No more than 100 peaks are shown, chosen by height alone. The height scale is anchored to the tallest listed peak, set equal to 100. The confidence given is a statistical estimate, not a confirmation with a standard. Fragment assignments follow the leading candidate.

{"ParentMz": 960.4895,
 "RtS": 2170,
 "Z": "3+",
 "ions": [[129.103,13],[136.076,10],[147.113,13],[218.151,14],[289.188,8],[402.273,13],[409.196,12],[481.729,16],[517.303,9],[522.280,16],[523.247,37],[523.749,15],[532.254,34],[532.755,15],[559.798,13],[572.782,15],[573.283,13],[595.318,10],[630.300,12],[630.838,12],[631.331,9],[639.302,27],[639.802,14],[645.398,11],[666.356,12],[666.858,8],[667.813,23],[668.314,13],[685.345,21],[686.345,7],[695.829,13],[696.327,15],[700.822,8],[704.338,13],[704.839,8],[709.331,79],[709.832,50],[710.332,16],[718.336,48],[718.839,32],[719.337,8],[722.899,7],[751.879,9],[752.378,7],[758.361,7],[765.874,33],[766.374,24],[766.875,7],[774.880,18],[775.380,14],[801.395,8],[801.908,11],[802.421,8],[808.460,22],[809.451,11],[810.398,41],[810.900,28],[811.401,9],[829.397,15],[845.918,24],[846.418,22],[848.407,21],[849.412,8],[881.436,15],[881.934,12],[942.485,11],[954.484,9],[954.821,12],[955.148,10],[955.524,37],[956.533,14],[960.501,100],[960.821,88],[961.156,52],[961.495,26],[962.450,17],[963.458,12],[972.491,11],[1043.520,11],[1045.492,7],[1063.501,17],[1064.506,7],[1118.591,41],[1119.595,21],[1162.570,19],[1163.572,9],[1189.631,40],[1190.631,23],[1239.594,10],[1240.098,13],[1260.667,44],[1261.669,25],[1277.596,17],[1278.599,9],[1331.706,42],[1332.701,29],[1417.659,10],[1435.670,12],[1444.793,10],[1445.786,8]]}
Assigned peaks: 147.113 -> y1 +K | 218.151 -> y2 +A | 289.188 -> y3 +A | 402.273 -> y4 +L | 517.303 -> y5 +D | 645.398 -> y6 +K | 808.460 -> y7 +Y | 955.524 -> y8 +F | 1118.591 -> y9 +Y | 559.798 -> y9^2+ | 1189.631 -> y10 +A | 595.318 -> y10^2+ | 1260.667 -> y11 +A | 630.838 -> y11^2+ | 1331.706 -> y12 +A | 666.356 -> y12^2+ | 1444.793 -> y13 +L | 722.899 -> y13^2+ | 409.196 -> b3 +RHD | 522.280 -> b4 +I | 685.345 -> b5 +Y | 848.407 -> b6 +Y | 962.450 -> b7 +N | 481.729 -> b7^2+ | 1063.501 -> b8 +T | 532.254 -> b8^2+ | 1162.570 -> b9 +V | 1277.596 -> b10 +D | 639.302 -> b10^2+ | 667.813 -> b11^2+ +G | 1435.670 -> b12 +T | 718.336 -> b12^2+ | 774.880 -> b13^2+ +L | 810.398 -> b14^2+ +A | 845.918 -> b15^2+ +A | 881.436 -> b16^2+ +A | 1239.594 -> b21^2+ | 129.103 -> y1-H2O | 1045.492 -> b8-H2O | 523.247 -> b8-H2O^2+ | 572.782 -> b9-H2O^2+ | 630.300 -> b10-H2O^2+ | 1417.659 -> b12-H2O | 709.331 -> b12-H2O^2+ | 765.874 -> b13-H2O^2+ | 801.395 -> b14-H2O^2+ | 954.484 -> p-H2O^3+ | 136.076 -> immonium Y | 523.749 -> b8-H2O^2+ isotope | 532.755 -> b8^2+ isotope | 639.802 -> b10^2+ isotope | 666.858 -> y12^2+ isotope | 668.314 -> b11^2+ isotope | 686.345 -> b5 isotope | 709.832 -> b12-H2O^2+ isotope | 710.332 -> b12-H2O^2+ 2nd isotope | 718.839 -> b12^2+ isotope | 719.337 -> b12^2+ 2nd isotope | 766.374 -> b13-H2O^2+ isotope | 766.875 -> b13-H2O^2+ 2nd isotope | 775.380 -> b13^2+ isotope | 810.900 -> b14^2+ isotope | 811.401 -> b14^2+ 2nd isotope | 846.418 -> b15^2+ isotope | 849.412 -> b6 isotope | 881.934 -> b16^2+ isotope | 954.821 -> p-H2O^3+ isotope | 955.148 -> p-H2O^3+ 2nd isotope | 956.533 -> y8 isotope | 963.458 -> b7 isotope | 1064.506 -> b8 isotope | 1119.595 -> y9 isotope | 1163.572 -> b9 isotope | 1190.631 -> y10 isotope | 1240.098 -> b21^2+ isotope | 1261.669 -> y11 isotope | 1278.599 -> b10 isotope | 1332.701 -> y12 isotope | 1445.786 -> y13 isotope
Call: RHDIYYNTVDGTLAAAYFYKDLAAK
Probability correct: 99%
Close rivals: none
Elemental formula: C133H195N33O39
Mass error: +6.1 ppm
Bond coverage: 22 of 24
Measured neutral mass: 2878.447 Da
Order not fixed by the main ion series: R1-D3
Another precursor seems to contribute: ELMTAINAKIPALGYKGGLHTFAPSSEVIAQGPWDR (4+, m/z 960.51): 573.283 -> y4 | 758.361 -> y6 | 829.397 -> y7 | 942.485 -> y8

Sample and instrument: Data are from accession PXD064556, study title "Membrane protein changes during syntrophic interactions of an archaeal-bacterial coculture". The study covers Nitratidesulfovibrio vulgaris str. Hildenborough and Methanococcus maripaludis S2. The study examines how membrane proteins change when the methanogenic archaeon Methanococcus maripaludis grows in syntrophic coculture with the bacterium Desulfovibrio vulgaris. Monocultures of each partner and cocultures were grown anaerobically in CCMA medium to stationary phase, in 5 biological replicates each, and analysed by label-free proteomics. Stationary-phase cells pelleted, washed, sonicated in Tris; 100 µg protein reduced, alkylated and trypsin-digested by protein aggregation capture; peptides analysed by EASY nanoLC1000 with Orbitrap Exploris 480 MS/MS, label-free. Experimental condition: material: whole cells; medium: CCMA medium, anaerobic, 37 °C; time: stationary phase. enzyme=trypsin. Data were collected with HCD fragmentation on Orbitrap Exploris 480.